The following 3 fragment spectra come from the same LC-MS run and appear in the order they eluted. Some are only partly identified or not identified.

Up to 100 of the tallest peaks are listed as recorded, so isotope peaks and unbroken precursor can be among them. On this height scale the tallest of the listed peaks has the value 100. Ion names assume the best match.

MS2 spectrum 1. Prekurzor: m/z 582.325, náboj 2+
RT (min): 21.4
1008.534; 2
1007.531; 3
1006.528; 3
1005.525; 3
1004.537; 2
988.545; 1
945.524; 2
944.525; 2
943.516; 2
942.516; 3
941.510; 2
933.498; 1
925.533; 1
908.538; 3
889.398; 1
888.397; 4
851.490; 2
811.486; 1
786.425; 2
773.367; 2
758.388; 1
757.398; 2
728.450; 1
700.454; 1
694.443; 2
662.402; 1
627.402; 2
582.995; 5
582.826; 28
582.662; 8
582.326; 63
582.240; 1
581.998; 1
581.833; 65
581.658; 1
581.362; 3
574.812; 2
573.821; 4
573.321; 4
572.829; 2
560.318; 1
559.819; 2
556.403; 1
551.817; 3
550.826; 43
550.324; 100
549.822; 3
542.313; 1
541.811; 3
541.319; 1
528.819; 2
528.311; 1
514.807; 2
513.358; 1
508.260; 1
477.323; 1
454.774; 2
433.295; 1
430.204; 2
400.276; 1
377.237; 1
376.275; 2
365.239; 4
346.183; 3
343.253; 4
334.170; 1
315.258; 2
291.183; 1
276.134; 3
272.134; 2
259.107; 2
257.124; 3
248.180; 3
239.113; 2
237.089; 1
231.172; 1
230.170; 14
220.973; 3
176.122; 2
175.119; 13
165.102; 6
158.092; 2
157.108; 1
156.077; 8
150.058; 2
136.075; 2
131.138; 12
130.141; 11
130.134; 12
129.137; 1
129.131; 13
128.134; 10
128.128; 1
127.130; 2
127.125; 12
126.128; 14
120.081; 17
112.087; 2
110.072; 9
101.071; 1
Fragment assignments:
y1 +R 175.119
b1 +(tmt)-L 343.253
b2 +G 400.276
b3 +L 513.358
b4 +N 627.402
b5 +T 728.450
y1-H2O 157.108
y1-NH3 158.092
y2-NH3 272.134
y7-CH4SO 757.398
b6-CH4SO 811.486
b7-CH4SO 925.533
a1 315.258
a5 700.454
prec-CH4SO^2 550.324
prec-H2O^2 573.321
prec^2 582.326
imm. R-NH3 112.087
intact tag 230.170
reporter 126.128
reporter 127.125
reporter 127.130
reporter 128.128
reporter 128.134
reporter 129.131
reporter 129.137
reporter 130.134
reporter 130.141
reporter 131.138
y1 isotope 176.122
intact tag isotope 231.172
prec-CH4SO^2 isotope 550.826
prec-H2O^2 isotope 573.821
prec^2 isotope 582.826
Peptide call: (tmt)-LGLNTM(ox)NR (more likely than not, 80%)

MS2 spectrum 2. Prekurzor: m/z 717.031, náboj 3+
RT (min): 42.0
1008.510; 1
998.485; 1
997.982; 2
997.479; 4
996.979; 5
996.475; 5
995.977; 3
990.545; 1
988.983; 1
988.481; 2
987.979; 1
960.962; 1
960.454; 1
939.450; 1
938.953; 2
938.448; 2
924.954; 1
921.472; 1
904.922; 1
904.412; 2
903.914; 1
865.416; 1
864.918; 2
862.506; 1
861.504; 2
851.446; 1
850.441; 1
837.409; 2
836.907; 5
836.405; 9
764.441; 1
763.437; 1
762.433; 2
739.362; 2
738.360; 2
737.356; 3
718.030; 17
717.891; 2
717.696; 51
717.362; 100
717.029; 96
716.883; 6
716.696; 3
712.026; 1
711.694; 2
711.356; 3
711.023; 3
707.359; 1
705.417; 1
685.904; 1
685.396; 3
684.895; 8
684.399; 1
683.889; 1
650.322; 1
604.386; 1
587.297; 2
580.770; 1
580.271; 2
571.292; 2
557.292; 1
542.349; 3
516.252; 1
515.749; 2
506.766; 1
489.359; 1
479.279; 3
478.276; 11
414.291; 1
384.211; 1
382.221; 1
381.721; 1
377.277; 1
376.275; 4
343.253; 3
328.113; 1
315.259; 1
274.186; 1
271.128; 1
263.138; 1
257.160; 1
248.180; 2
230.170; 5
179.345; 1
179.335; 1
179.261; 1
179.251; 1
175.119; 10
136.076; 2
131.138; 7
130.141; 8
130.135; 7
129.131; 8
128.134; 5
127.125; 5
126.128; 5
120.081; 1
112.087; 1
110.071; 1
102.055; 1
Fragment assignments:
y1 +R 175.119
y2 +V 274.186
y4 +GF 478.276
y7 +GSD 737.356
y8 +I 850.441
y9 +A 921.472
y10 +S 1008.510
y11^2 +E(na) 580.271
y17^2 903.914
b1 +(tmt)-L 343.253
b2 +A 414.291
b3 +Q 542.349
b4 +Y 705.417
b5 +G 762.433
b6 +V 861.504
b7 +E 990.545
y2-NH3 257.160
a1 315.259
prec-H2O^3 711.023
prec^3 717.029
imm. E 102.055
imm. R-NH3 112.087
imm. F 120.081
imm. Y 136.076
intact tag 230.170
reporter 126.128
reporter 127.125
reporter 128.134
reporter 129.131
reporter 130.135
reporter 130.141
reporter 131.138
y4 isotope 479.279
y11^2 isotope 580.770
prec-H2O^3 isotope 711.356
prec-H2O^3 2nd isotope 711.694
prec-H2O^3 3rd isotope 712.026
prec^3 isotope 717.362
prec^3 2nd isotope 717.696
prec^3 3rd isotope 718.030
y7 isotope 738.360
y7 2nd isotope 739.362
b5 isotope 763.437
b5 2nd isotope 764.441
y8 isotope 851.446
b6 isotope 862.506
y17^2 isotope 904.412
y17^2 2nd isotope 904.922
Peptide call: (tmt)-LAQYGVEESAIGSDGFVR with a sodium ion in place of a proton (+21.982 Da) (unlocalised) (highly likely, 90%)

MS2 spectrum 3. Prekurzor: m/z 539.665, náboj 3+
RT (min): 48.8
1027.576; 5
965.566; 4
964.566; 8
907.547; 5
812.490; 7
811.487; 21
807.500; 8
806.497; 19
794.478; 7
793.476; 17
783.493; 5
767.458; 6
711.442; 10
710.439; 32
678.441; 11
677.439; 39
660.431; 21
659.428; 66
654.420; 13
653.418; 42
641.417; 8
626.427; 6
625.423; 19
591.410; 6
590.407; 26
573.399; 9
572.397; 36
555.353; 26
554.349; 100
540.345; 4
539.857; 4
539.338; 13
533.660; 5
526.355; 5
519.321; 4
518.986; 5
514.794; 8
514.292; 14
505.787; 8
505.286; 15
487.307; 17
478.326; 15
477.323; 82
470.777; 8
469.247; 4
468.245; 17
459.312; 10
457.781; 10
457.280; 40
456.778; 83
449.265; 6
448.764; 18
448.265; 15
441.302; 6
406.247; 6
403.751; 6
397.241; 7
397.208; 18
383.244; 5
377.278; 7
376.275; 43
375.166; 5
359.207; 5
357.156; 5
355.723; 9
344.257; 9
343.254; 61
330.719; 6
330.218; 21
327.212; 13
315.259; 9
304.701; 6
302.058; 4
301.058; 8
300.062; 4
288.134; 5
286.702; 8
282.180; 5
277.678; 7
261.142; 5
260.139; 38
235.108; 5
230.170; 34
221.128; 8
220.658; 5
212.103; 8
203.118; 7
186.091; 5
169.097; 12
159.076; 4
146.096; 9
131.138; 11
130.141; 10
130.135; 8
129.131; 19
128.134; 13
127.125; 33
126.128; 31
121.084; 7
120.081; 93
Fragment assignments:
y1 +K(tmt) 376.275
y2 +T 477.323
y3 +L 590.407
y4 +S(-h2o) 659.428
y4^2 330.218
y5 +F 806.497
y5^2 403.751
y6 +T 907.547
y7 +G 964.566
b1 +(tmt)-L 343.254
b3 +PN 554.349
b4 +V 653.418
b5 +G 710.439
b6 +T 811.487
b8 +FS(-h2o) 1027.576
y2-H2O 459.312
y3-H2O 572.397
y3-H2O^2 286.702
y4-H2O 641.417
b6-H2O 793.476
a1 315.259
a3 526.355
a4 625.423
a6 783.493
prec-H2O^3 533.660
GT internal 159.076
PN internal 212.103
GTFS(-h2o) internal 375.166
imm. F 120.081
intact tag 230.170
reporter 126.128
reporter 127.125
reporter 128.134
reporter 129.131
reporter 130.135
reporter 130.141
reporter 131.138
imm. F isotope 121.084
y4^2 isotope 330.719
b1 isotope 344.257
y1 isotope 377.278
y2 isotope 478.326
b3 isotope 555.353
y3-H2O isotope 573.399
y3 isotope 591.410
a4 isotope 626.427
b4 isotope 654.420
y4 isotope 660.431
b5 isotope 711.442
b6-H2O isotope 794.478
y5 isotope 807.500
b6 isotope 812.490
y7 isotope 965.566
Peptide call: (tmt)-LPNVGTFS(-h2o)LTK(tmt) (highly likely, 85%)

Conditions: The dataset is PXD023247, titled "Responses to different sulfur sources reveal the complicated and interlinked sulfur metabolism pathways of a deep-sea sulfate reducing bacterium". The sample was obtained from Oceanidesulfovibrio marinus. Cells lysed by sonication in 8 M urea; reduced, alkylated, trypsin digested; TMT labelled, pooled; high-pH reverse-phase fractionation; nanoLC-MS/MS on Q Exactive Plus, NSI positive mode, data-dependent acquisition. Recorded for this sample: run type: fraction series; strain: CS1; material: cells. The protease used was trypsin. Precursors were fragmented using HCD; instrument: Q Exactive Plus.